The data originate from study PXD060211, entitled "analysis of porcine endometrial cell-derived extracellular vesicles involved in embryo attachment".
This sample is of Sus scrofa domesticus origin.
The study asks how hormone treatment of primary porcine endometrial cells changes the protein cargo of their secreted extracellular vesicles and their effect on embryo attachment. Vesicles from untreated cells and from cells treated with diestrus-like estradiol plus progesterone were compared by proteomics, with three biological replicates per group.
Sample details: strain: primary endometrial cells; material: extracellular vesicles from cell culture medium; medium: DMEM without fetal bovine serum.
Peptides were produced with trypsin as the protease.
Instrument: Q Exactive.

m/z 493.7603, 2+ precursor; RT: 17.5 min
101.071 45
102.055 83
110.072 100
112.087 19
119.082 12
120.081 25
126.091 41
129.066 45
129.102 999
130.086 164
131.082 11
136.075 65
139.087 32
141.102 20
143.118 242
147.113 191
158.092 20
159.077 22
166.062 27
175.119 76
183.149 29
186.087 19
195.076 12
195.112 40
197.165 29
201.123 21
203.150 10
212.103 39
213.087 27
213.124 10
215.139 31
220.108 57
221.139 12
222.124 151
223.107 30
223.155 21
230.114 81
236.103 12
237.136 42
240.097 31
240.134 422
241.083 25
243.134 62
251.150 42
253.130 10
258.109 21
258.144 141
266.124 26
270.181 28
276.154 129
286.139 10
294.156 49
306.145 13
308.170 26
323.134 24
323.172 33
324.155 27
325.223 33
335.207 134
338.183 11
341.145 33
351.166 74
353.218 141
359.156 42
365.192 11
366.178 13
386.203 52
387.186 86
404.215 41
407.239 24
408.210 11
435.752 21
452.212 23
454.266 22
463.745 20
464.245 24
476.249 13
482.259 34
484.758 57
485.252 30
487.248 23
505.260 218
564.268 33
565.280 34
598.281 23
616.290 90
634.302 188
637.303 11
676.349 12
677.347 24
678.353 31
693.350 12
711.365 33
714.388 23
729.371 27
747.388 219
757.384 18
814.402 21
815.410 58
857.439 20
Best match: [Gln->pyro-Glu]-QKLETQEK [99%]
Modified residues: cyclisation to pyroglutamate on the N-terminus | Chemical formula: C42H71N11O16 | Precursor mass error: -2.0 ppm | Share of listed intensity explained: 69% | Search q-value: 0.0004 | Neutral mass: 985.506 Da | Order taken from the database: Q1-K2
Fragment annotation: 101.071 is imm(Q), 102.055 is imm(E), 129.102 is y1-H2O, 130.086 is y1-NH3, 147.113 is y1, 212.103 is internal TQ-H2O, 215.139 is internal LE-CO, 222.124 is b2-H2O, 223.107 is b2-NH3, 230.114 is internal TQ, 240.097 is internal QE-H2O, 240.134 is b2, 243.134 is internal LE, 253.130 is y4²⁺, 258.109 is internal QE, 258.144 is y2-H2O, 276.154 is y2, 325.223 is a3, 335.207 is b3-H2O, 341.145 is internal ETQ-H2O, 353.218 is b3, 359.156 is internal ETQ, 365.192 is y6-H2O²⁺, 386.203 is y3-H2O, 387.186 is y3-NH3, 404.215 is y3, 454.266 is a4, 464.245 is b4-H2O, 482.259 is b4, 484.758 is parent-H2O²⁺, 485.252 is parent-NH3²⁺, 487.248 is y4-H2O, 505.260 is y4, 616.290 is y5-H2O, 634.302 is y5, 693.350 is b6-H2O, 711.365 is b6, 729.371 is y6-H2O, 747.388 is y6